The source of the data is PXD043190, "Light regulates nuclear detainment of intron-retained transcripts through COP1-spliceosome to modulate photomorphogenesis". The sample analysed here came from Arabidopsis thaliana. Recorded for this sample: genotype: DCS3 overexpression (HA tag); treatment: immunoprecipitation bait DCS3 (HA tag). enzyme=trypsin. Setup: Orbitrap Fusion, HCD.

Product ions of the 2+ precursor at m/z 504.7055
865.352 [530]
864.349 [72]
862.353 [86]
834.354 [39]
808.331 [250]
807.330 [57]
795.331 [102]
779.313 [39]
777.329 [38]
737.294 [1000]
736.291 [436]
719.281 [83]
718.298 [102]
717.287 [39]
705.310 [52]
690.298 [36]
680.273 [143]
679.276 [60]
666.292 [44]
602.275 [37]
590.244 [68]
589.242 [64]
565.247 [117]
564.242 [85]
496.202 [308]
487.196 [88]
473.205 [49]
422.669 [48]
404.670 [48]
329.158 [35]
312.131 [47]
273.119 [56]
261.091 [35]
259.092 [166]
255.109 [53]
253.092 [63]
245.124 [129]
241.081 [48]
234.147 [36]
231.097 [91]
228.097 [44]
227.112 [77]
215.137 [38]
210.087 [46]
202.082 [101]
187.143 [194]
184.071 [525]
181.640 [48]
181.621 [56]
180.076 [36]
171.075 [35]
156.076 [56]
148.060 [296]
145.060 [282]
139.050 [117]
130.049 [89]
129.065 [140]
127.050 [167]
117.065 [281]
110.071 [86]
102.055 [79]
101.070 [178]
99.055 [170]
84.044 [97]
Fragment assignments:
- 84.04: E-H2O immonium
- 102.06: E immonium
- 117.07: a2
- 127.05: b2-H2O
- 130.05: y1-H2O
- 145.06: b2
- 148.06: y1
- 184.07: b3-H2O
- 202.08: b3
- 245.12: a4
- 255.11: b4-H2O
- 259.09: y2-H2O
- 273.12: b4
- 312.13: b5-H2O
- 329.16: int GDR
- 422.67: b9-NH3^2+
- 564.24: y4
- 679.28: y5
- 736.29: y6
- 807.33: y7
- 864.35: y8
Match: GSGAGDRMEE [near certain]
Formula: C37H61N13O18S
Calculated monoisotopic mass: 1007.3978 Da
Mass error: -1.4 ppm
Neutral mass: 1007.396 Da